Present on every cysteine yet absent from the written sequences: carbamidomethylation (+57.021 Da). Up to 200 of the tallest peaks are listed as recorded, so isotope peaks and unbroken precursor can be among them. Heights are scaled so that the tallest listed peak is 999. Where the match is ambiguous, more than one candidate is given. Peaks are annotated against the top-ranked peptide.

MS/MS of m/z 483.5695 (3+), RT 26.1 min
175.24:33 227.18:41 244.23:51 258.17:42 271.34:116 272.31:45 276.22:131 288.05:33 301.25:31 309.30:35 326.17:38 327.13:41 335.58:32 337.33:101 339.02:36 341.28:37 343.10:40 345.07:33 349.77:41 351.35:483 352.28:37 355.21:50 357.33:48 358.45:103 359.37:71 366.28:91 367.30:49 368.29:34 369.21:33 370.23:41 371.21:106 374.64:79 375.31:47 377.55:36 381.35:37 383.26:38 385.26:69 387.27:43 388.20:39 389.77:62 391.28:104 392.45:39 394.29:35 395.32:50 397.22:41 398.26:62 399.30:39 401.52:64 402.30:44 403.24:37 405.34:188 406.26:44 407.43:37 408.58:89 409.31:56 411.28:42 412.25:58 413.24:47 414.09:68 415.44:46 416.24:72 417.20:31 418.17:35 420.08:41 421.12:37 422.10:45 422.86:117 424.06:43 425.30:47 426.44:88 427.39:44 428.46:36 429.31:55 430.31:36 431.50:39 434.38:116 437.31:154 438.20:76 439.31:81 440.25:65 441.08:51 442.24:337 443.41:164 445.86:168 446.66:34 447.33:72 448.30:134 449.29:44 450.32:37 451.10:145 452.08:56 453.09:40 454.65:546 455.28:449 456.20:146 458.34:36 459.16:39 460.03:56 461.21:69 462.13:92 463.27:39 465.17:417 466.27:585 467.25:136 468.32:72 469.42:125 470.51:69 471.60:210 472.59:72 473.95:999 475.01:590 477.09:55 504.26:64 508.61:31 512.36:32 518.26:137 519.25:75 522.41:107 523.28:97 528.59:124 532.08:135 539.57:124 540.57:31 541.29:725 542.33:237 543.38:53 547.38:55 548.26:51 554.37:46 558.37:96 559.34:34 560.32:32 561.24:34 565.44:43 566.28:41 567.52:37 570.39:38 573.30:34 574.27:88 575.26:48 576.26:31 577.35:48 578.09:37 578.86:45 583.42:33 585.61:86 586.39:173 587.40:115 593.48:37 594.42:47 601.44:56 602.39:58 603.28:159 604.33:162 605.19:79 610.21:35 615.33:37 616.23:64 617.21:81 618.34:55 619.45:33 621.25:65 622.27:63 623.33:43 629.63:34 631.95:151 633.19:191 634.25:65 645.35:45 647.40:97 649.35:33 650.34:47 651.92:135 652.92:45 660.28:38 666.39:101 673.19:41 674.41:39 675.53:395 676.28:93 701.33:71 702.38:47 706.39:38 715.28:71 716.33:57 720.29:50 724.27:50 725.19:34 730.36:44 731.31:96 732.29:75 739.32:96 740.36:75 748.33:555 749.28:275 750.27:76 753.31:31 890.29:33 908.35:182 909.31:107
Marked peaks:
276.22 y2 +EK
518.26 y4 +LE
633.19 y5 +D
748.33 y6 +D
908.35 y7 +C
454.65 y7++
604.33 y10++ +EAV
371.21 b3 +KLE
442.24 b4 +A
541.29 b5 +V
271.34 b5++
701.33 b6 +C
351.35 b6++
466.27 b8++ +DD
731.31 y6-NH3
651.92 b11++ or y11-H2O++
542.33 b5 13C
634.25 y5 13C
749.28 y6 13C
909.31 y7 13C
Proposed peptides: {"KLEAVCDDLEEK": "almost certain, 99%"}
Modifications: only the fixed ones
Monoisotopic mass: 1447.6865 Da
Precursor error: +0.1 ppm
Intensity explained: 28%
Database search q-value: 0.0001
Measured neutral mass: 1447.687 Da
Order not shown by the fragments: K1-L2, L9-E10, E11-K12

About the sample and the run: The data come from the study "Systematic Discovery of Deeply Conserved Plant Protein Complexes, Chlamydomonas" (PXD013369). Sampled organism(s): Chlamydomonas reinhardtii. Sample details: run type: fraction series; material: whole cells; fraction: 50. Proteins were proteolysed with trypsin. Fragmentation by CID. Fragment masses are of low resolution, good to about 0.5 m/z.